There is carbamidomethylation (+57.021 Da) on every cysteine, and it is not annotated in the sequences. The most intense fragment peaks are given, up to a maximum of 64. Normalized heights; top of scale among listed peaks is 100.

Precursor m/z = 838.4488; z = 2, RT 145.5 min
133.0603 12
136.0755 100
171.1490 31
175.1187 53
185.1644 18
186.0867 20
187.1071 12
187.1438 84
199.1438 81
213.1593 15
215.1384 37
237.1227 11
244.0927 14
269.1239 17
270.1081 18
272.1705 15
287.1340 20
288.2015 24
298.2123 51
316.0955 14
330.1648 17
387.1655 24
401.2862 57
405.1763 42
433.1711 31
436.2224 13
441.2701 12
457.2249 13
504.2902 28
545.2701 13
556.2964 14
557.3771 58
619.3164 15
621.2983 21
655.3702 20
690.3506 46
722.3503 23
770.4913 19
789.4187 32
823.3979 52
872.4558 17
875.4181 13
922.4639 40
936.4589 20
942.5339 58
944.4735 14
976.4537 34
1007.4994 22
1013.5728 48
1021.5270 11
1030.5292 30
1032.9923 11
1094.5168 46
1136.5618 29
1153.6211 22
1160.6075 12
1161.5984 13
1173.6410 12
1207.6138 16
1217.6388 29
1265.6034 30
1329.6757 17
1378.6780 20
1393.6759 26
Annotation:
y4: 436.2224
y6: 621.2983
y7: 722.3503
y8: 823.3979
y9: 922.4639
y10: 1021.5270
y11: 1136.5618
y12: 1265.6034
y13: 1378.6780
b2: 199.1438
b3: 298.2123
b6: 655.3702
a2: 171.1490
internal-TGQ-H2O: 269.1239
internal-TGQ: 287.1340
internal-VVLE: 441.2701
Possible sequences:
- VVVLEDVVTTGQSAMK (very strong)
Mods: none
Formula: C72H126N18O25S
Error: -1.9 ppm
Share of listed intensity explained: 26%
Bond coverage: 10 of 15
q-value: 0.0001
Measured neutral mass: 1674.883 Da
Residues the ladder does not order: G11-Q12, S13-K16
Apparently also in the isolation window: TLDQGM(+15.99)AGDNVGVLLR (2+, m/z 837.93): y1 175.1187, b2 215.1384, y2 288.2015, b3 330.1648, y3 401.2862, y5 557.3771, y7 770.4913, y9 942.5339, y10 1013.5728, y11 1160.6075

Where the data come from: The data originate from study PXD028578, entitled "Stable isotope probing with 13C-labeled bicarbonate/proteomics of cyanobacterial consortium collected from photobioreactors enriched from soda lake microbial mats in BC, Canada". Digested with trypsin. Fragment spectra were generated by HCD and measured on Q Exactive.